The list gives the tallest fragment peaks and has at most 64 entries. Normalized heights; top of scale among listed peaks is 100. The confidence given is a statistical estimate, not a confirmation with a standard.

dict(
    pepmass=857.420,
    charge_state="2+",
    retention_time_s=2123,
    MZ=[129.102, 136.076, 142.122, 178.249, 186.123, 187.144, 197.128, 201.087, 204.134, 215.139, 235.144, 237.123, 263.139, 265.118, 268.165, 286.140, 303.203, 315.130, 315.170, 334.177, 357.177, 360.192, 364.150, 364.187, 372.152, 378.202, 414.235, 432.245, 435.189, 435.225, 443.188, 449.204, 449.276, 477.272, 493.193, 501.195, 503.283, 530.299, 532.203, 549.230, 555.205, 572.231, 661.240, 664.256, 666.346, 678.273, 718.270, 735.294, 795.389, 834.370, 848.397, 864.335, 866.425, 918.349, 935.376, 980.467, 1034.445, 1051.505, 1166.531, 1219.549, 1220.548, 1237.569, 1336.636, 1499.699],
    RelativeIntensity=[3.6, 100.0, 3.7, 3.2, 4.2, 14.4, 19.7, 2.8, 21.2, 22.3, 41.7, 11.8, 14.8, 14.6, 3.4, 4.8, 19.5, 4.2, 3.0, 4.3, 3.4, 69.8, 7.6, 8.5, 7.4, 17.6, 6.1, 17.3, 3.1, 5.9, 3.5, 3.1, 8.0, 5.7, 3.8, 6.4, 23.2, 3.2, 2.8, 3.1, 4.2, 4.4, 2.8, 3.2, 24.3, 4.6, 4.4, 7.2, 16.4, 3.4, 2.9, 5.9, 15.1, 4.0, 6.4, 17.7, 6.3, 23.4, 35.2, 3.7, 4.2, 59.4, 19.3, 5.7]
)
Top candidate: LTYVADANAEYAEVGK - 99%
Elemental formula: C76H116N18O27
Share of listed intensity explained: 89%
Precursor neutral mass: 1712.825 Da
Ions assigned:
129.102 y1-H2O
136.076 Imm-Y
186.123 y2-H2O
187.144 a2
197.128 b2-H2O
201.087 int AE
204.134 y2
215.139 b2
235.144 int YV-CO
237.123 int TY-CO
263.139 int YV
265.118 int TY
286.140 int VAD
303.203 y3
315.130 int NAE
334.177 int YVA
357.177 int VADA
360.192 b3-H2O
364.150 int AEY
364.187 int TYV
372.152 int ADAN
378.202 b3
414.235 y4-H2O
432.245 y4
435.189 int AEYA
435.225 int TYVA
449.204 int YVAD
449.276 a4
477.272 b4
493.193 int EYAE
503.283 y5
530.299 b5-H2O
666.346 y6
795.389 y7
866.425 y8
980.467 y9
1051.505 y10
1166.531 y11
1219.549 y12-H2O
1220.548 y12-NH3
1237.569 y12
1336.636 y13
1499.699 y14

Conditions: organism=Prevotella intermedia ATCC 25611 = DSM 20706. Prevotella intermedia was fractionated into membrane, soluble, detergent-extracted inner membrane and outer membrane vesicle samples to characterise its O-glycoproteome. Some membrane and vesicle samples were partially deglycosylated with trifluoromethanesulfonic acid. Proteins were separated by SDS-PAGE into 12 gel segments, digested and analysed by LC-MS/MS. Conditions of this sample: strain: ATCC 25611. Digestion was done with trypsin. Which instrument? Orbitrap Fusion Lumos.